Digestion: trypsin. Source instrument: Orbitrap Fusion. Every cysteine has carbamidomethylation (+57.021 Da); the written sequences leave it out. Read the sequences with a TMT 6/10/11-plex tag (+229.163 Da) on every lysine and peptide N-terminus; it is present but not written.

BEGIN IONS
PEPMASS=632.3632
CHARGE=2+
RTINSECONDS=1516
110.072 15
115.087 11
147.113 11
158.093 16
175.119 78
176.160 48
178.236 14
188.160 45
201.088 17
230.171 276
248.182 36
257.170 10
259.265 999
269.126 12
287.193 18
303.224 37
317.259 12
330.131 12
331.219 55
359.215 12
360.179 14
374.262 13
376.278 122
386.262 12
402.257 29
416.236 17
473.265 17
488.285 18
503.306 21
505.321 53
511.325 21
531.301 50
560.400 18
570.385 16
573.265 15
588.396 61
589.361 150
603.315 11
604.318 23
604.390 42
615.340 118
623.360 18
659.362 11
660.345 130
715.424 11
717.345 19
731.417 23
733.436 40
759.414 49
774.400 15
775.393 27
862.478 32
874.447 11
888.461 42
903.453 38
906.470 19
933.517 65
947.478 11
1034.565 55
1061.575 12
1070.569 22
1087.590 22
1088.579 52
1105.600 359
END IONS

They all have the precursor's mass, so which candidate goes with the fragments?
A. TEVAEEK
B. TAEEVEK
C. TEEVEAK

TAEEVEK, option B.

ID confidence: high
Fragment assignments:
  376.28 y1
  505.32 y2
  604.39 y3
  733.44 y4
  862.48 y5
  933.52 y6
  331.22 b1
  402.26 b2
  531.30 b3
  660.35 b4
  759.41 b5
  888.46 b6
  715.42 y4-H2O
  303.22 a1
  374.26 a2
  503.31 a3
  731.42 a5
  623.36 prec-H2O++
  330.13 int(AEE)
  230.17 cleaved tag